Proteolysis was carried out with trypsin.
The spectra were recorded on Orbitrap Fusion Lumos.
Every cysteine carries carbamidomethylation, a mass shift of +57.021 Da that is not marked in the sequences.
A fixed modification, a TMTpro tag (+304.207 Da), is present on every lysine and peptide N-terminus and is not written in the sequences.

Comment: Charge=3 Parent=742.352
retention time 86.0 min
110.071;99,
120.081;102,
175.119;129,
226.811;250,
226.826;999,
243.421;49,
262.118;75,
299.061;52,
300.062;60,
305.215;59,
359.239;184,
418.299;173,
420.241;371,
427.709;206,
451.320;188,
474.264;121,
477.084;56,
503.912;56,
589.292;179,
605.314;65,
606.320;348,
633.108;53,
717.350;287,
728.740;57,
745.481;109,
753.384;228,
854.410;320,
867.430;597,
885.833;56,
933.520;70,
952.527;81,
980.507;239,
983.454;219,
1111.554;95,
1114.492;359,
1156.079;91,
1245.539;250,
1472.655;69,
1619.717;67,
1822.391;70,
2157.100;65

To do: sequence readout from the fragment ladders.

At charge 3+, a precursor m/z of 742.352 gives a neutral mass of 2224.034 Da.

y-ion series, C-terminus onward, starting at 19.018 (water plus a proton):
y1 175.119: +156.101 = R
y3 359.239: +184.120 = tentatively A + L/I, order unknown
y4 474.264: +115.025 = D
y5 589.292: +115.028 = D
y6 717.350: +128.058 = Q
y7 854.410: +137.060 = H
y8 983.454: +129.044 = E
y9 1114.492: +131.038 = M
y10 1245.539: +131.047 = M
y12 1472.655: +227.116 = tentatively L/I + N, or Q + V, order unknown
y13 1619.717: +147.062 = F
From the final y ion to the whole peptide (MH+): 605.32 = tentatively D + W, after taking off the terminal +304.21, order unknown

b ions in order from the N-terminus, measured from a proton (1.007):
b1 420.241: +419.234 = a mass that would fit D, after taking off the terminal +304.21
b2 606.320: +186.079 = W
b3 753.384: +147.064 = F
b4 867.430: +114.046 = N
b5 980.507: +113.077 = L/I
b6 1111.554: +131.047 = M

These singly charged ions give only part of the sequence: [419.234]WFNLMMEHQDD[184.120]R. Read L as L or I.

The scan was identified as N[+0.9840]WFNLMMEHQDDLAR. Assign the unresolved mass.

419.234 = [+304.2071]-N[+0.9840] (calculated 419.234)
184.120 = LA (calculated 184.121)
Total: 2224.037 Da calculated, 2224.034 Da from the precursor.

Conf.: near certain
Marked peaks:
175.119  y1 +R
359.239  y3 +LA
474.264  y4 +D
589.292  y5 +D
717.350  y6 +Q
854.410  y7 +H
427.709  y7^2+
983.454  y8 +E
1114.492  y9 +M
1245.539  y10 +M
1472.655  y12 +NL
1619.717  y13 +F
420.241  b1 +N[+0.9840]
606.320  b2 +W
753.384  b3 +F
867.430  b4 +N
980.507  b5 +L
1111.554  b6 +M
262.118  int. FN
110.071  imm H
120.081  imm F
305.215  tag ion